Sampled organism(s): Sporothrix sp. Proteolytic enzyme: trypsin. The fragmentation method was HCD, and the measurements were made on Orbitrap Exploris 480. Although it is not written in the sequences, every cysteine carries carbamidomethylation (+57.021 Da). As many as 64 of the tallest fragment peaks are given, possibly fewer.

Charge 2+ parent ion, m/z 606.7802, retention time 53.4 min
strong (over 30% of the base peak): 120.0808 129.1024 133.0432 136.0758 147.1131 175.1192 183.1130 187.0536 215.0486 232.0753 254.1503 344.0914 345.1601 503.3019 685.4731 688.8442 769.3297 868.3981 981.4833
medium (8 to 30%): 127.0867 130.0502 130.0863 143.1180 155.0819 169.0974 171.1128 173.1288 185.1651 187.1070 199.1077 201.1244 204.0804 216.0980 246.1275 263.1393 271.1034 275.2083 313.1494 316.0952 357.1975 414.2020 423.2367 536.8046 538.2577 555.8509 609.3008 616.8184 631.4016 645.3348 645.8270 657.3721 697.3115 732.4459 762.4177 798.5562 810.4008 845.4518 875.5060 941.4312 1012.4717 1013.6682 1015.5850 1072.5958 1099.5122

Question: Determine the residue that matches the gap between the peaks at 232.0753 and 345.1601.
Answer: Gap 113.0848: leucine or isoleucine (L/I), residue mass 113.0841.

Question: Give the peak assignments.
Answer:
ion	m/z
y1 +R	175.1192
y3 +TF	423.2367
y4 +D	538.2577
y5 +A	609.3008
y6 +C	769.3297
y7 +V	868.3981
y8 +L	981.4833
b2 +AC	232.0753
b3 +L	345.1601
a2	204.0804
imm F	120.0808
imm C(cam)	133.0432

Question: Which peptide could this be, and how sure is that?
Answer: ACLVCADTFR
Confidence in the match: very strong
Looks chimeric with: ISAMIYEETR, 2+, precursor 606.80. Ions: b2 201.1244, y5 697.3115, y6 810.4008, y8 1012.4717, y9 1099.5122